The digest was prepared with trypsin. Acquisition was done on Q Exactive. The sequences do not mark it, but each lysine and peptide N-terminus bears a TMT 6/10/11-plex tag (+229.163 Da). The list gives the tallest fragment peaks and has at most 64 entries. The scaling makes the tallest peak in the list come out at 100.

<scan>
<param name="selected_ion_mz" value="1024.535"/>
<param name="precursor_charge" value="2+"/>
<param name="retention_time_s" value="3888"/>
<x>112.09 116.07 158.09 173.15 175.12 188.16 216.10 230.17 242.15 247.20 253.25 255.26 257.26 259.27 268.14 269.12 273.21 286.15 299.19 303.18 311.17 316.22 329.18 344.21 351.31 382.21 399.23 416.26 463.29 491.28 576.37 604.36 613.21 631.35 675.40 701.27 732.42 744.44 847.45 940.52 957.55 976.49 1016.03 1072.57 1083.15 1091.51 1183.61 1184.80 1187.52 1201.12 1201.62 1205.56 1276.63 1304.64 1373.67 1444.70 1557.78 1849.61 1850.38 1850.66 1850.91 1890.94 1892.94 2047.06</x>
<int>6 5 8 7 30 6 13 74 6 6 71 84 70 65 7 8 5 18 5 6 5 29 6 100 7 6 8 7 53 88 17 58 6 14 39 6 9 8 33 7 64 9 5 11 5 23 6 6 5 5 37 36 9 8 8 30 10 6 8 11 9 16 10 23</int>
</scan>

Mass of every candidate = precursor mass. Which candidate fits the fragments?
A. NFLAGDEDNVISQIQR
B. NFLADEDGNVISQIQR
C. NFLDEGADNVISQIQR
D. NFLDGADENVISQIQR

NFLAGDEDNVISQIQR, option A. b and y ions with a match: 20 for A, 16 for B, 16 for C and 16 for D.

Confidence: firm, 99%
Peak labels: Imm-R-NH3 at 112.09, y1-NH3 at 158.09, y1 at 175.12, SQ internal at 216.10, tag ion at 230.17, QI internal at 242.15, y2-NH3 at 286.15, y2 at 303.18, ISQ-H2O internal at 311.17, a1 at 316.22, ISQ internal at 329.18, b1 at 344.21, y3-NH3 at 399.23, y3 at 416.26, a2 at 463.29, b2 at 491.28, a3 at 576.37, b3 at 604.36, y5 at 631.35, b4 at 675.40, b5 at 732.42, y6 at 744.44, b6 at 847.45, y8-NH3 at 940.52, y8 at 957.55, b7 at 976.49, precursor-NH3(2+) at 1016.03, y9 at 1072.57, b8 at 1091.51, y10-H2O at 1183.61, y10 at 1201.62, b9 at 1205.56, y12 at 1373.67, y13 at 1444.70, y14 at 1557.78